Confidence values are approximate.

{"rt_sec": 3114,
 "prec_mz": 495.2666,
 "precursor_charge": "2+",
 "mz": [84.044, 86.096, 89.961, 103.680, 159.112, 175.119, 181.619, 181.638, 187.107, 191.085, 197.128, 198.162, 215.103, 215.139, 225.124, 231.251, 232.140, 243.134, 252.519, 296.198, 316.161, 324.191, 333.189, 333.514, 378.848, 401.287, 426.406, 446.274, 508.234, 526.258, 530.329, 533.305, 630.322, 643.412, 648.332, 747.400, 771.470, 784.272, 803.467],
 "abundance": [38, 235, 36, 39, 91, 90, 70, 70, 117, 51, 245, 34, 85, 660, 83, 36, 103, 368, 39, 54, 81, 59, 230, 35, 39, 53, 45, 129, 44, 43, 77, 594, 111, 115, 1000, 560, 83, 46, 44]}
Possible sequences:
1. ELVDSITGR [99%]
Mods: none
Precursor mass error: -0.3 ppm
Share of listed intensity explained: 77%
Cleavages seen: 7 of 8
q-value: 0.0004
Order not shown by the fragments: E1-L2
Ion assignments: immonium E-18 (84.044), immonium L/I (86.096), y_1 (175.119), internal VD-28 (187.107), internal VD (215.103), a_2 (215.139), b_2-18 (225.124), y_2 (232.140), b_2 (243.134), y_3-17 (316.161), b_3-18 (324.191), y_3 (333.189), y_4 (446.274), y_5 (533.305), y_6-18 (630.322), y_6 (648.332), y_7 (747.400)

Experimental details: Taxonomy: Arabidopsis thaliana. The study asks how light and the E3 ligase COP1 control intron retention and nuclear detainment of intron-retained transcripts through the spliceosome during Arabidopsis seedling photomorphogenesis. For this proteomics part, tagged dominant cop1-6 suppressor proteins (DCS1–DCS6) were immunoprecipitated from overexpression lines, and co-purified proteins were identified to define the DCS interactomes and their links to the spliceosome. Experimental condition: genotype: DCS2 overexpression (YFP tag); treatment: immunoprecipitation bait DCS2 (YFP tag). The sample was digested using trypsin. The spectra come from Orbitrap Fusion, and fragmentation was by HCD.